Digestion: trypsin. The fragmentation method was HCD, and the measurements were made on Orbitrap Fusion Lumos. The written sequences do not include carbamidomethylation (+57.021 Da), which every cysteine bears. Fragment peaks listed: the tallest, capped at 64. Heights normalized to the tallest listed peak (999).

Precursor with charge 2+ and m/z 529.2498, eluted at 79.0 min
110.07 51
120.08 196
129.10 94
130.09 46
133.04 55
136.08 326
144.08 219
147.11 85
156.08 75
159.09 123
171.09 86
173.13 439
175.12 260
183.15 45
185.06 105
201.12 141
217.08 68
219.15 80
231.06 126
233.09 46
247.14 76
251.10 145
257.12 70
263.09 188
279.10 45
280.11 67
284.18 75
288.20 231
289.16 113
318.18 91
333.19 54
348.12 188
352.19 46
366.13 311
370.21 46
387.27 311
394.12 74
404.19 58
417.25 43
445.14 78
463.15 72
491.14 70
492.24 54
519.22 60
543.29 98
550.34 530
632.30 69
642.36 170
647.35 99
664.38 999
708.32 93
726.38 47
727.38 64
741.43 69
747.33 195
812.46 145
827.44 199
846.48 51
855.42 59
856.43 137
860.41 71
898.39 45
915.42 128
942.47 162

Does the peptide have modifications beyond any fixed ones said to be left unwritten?
The answer is yes: deamidation on N1 and deamidation on N2.

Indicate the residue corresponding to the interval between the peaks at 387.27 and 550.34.
The interval measures 163.07 and matches tyrosine (Y), residue mass 163.06.

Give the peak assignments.
175.12 y1
288.20 y2
387.27 y3
550.34 y4
664.38 y5
827.44 y6
942.47 y7
231.06 b2
394.12 b3
647.35 y5-NH3
491.14 b4-NH3
366.13 a3
251.10 internal N[Deamidated]Y-CO
279.10 internal N[Deamidated]Y
136.08 immonium Y

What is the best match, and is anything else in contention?
N[Deamidated]N[Deamidated]YNYVIR
Reliability: 0.99

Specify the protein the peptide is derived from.
Secreted frizzled-related protein 3 (FRZB, Q92765), residues 193 to 200.

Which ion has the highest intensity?
What appears at m/z 664.38 is y5, namely the last 5 residues (NYVIR), charge 1+.

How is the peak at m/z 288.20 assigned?
The ion at m/z 288.20 is y2, corresponding to the last 2 residues (IR), charge 1+.